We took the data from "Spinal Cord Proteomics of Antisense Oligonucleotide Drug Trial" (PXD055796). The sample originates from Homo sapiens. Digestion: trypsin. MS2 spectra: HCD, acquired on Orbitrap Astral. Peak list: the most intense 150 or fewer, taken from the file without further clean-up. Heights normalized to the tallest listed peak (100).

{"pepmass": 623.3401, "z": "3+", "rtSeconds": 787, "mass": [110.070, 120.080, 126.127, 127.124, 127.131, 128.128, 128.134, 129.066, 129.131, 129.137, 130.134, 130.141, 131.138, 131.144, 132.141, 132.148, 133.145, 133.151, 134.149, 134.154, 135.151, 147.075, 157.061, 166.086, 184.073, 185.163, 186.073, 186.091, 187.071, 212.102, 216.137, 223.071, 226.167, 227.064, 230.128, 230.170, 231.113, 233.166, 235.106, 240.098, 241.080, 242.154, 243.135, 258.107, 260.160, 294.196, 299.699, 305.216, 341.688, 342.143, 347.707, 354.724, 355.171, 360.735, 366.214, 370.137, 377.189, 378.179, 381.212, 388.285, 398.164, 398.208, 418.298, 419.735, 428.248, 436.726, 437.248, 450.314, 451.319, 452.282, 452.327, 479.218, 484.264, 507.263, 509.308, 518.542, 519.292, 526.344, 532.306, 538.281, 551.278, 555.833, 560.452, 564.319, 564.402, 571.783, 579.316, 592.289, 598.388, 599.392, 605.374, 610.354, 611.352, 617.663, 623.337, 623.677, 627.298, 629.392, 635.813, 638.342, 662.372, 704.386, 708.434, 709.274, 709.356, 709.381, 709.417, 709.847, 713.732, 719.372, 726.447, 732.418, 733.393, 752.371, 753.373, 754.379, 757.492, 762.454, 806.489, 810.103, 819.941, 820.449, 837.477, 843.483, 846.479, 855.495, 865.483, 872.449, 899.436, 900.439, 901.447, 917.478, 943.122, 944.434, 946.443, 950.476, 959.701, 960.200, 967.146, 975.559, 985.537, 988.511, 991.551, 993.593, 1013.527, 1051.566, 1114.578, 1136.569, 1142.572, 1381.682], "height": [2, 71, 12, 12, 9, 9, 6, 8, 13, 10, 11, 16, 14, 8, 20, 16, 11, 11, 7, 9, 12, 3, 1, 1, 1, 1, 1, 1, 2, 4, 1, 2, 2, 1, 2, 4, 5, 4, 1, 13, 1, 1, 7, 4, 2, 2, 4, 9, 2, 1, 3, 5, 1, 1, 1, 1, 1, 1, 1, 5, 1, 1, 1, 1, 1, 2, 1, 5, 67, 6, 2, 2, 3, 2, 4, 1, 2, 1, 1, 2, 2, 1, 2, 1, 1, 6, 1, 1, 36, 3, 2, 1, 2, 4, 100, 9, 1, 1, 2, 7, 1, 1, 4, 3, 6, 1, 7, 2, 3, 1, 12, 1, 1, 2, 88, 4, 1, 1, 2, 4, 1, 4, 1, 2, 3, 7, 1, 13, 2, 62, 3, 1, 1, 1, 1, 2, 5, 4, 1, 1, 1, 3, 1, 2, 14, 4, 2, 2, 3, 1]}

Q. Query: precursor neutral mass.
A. In daltons, 1866.998, from (m/z − 1.00728) × 3.

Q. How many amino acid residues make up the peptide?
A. The peptide is 10 residues long.

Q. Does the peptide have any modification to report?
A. Yes, report a TMTpro tag on the N-terminus and a TMTpro tag on K10.

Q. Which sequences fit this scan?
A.
#1 (+304.21)-FGEDFIEQFK(+304.21), probability 99%

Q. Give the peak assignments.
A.
120.08  imm(F)
126.13  reporter ion
127.12  reporter ion
127.13  reporter ion
128.13  reporter ion
128.13  reporter ion
129.13  reporter ion
129.14  reporter ion
130.13  reporter ion
130.14  reporter ion
131.14  reporter ion
131.14  reporter ion
132.14  reporter ion
132.15  reporter ion
133.15  reporter ion
133.15  reporter ion
134.15  reporter ion
134.15  reporter ion
135.15  reporter ion
187.07  internal GE
226.17  y1^2
240.10  internal EQ-18
243.14  internal IE
258.11  internal EQ
299.70  y2^2
305.22  intact tag
419.74  y4-17^2
428.25  y4^2
451.32  y1
452.28  b1
509.31  b2
598.39  y2
599.39  y2 isotope
610.35  a3
617.66  p-17^3
623.34  p^3
623.68  p^3 isotope
638.34  b3
708.43  y3-18
709.42  y3-17
726.45  y3
753.37  b4
754.38  b4 isotope
837.48  y4-18
855.50  y4
872.45  a5
900.44  b5
901.45  b5 isotope
985.54  a6
1013.53  b6
1114.58  a7
1142.57  b7

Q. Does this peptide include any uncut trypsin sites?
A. Missed sites: 0.